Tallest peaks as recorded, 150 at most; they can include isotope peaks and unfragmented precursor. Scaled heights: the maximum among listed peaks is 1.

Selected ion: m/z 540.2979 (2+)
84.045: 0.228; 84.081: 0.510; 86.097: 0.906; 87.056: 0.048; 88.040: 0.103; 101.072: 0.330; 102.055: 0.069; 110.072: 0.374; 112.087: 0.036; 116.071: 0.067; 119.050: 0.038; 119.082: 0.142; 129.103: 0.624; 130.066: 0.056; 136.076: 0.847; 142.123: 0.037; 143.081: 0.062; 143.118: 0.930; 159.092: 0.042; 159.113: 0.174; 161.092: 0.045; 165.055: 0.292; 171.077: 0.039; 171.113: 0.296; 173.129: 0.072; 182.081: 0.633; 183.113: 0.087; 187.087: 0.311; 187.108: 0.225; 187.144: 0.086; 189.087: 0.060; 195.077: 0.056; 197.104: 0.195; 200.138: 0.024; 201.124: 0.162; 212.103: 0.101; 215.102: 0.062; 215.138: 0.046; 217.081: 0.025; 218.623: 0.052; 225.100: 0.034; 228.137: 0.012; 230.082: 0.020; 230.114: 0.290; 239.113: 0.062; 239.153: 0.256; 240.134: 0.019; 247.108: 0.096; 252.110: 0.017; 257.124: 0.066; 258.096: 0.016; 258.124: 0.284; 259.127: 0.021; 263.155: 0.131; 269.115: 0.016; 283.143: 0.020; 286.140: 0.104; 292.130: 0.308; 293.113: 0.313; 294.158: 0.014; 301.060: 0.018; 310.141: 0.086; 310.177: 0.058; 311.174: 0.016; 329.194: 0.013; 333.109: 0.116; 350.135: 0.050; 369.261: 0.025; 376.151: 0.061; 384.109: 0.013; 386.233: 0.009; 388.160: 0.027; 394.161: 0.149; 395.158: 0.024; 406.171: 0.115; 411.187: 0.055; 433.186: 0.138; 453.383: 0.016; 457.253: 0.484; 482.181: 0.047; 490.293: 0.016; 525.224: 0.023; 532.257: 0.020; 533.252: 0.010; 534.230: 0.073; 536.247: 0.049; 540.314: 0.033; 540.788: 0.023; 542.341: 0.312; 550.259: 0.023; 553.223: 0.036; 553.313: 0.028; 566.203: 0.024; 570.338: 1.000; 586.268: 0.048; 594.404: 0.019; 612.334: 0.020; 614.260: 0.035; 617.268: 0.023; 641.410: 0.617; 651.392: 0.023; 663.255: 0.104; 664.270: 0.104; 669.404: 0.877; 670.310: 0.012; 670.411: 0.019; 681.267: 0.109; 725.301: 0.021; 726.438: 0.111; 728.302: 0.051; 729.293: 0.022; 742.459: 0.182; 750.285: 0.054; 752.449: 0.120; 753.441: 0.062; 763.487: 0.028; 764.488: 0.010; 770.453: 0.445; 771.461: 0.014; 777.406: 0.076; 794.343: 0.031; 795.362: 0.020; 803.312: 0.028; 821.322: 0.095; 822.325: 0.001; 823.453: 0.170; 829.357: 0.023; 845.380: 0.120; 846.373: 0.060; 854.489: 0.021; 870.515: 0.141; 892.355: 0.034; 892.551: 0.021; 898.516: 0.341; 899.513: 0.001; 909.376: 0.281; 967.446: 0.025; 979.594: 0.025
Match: RTAQIVTQY
Est. probability: 0.99
PTMs: none
Mass error: +3.8 ppm
Neutral mass: 1078.581 Da
Assignments: 182.081 -> y1, 310.141 -> y2, 411.187 -> y3, 329.194 -> b3, 457.253 -> b4, 570.338 -> b5, 669.404 -> b6, 770.453 -> b7, 898.516 -> b8, 292.130 -> y2-H2O, 293.113 -> y2-NH3, 394.161 -> y3-NH3, 553.313 -> b5-NH3, 651.392 -> b6-H2O, 752.449 -> b7-H2O, 542.341 -> a5, 641.410 -> a6, 742.459 -> a7, 870.515 -> a8, 84.045 -> imm(Q-NH3), 86.097 -> imm(L/I), 101.072 -> imm(Q), 112.087 -> imm(R-NH3), 136.076 -> imm(Y), 670.411 -> b6 M+1, 771.461 -> b7 M+1, 899.513 -> b8 M+1
Likely also present: AVDLM[+15.9949]THNY, charge 2, m/z 540.25; its peaks: 171.113 -> b2, 286.140 -> b3, 433.186 -> y3, 534.230 -> y4, 681.267 -> y5, 909.376 -> y7

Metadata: The sample material stems from Homo sapiens. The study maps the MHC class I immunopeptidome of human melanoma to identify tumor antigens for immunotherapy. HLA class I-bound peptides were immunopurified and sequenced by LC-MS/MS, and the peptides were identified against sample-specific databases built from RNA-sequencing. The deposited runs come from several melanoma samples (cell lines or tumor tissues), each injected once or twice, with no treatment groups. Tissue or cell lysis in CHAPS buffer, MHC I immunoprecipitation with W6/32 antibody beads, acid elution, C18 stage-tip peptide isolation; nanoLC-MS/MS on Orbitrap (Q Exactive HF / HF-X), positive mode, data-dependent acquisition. Recorded for this sample: extract: MHC class I immunoprecipitated peptides. Sample preparation did not include digestion with a protease.